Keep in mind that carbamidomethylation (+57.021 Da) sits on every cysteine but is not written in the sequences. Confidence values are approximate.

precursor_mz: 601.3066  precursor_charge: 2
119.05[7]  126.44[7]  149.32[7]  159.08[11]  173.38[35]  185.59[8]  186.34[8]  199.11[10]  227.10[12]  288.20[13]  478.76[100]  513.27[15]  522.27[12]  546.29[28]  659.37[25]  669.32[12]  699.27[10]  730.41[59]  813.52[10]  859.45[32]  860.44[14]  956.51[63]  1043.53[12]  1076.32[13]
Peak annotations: 159.08: b2; 199.11: int. PE-CO; 227.10: int. PE; 288.20: y2; 478.76: y8^2; 513.27: y9-H2O^2; 522.27: y9^2; 546.29: y4; 659.37: y5; 730.41: y6; 859.45: y7; 956.51: y8; 1043.53: y9
Call: ASSPEALEEIR (almost certain, 99%)
Modified residues: none
Mass error: +0.0 ppm
Intensity explained: 75%
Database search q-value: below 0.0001
Order not shown by the fragments: A1-S2, I10-R11

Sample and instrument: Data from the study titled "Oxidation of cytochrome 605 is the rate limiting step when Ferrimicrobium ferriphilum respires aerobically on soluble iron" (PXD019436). Species of origin: Ferrimicrobium acidiphilum DSM 19497. Sample details: strain: DSM 19497; material: cells. Proteins were digested with trypsin. Setup: Orbitrap Fusion, HCD.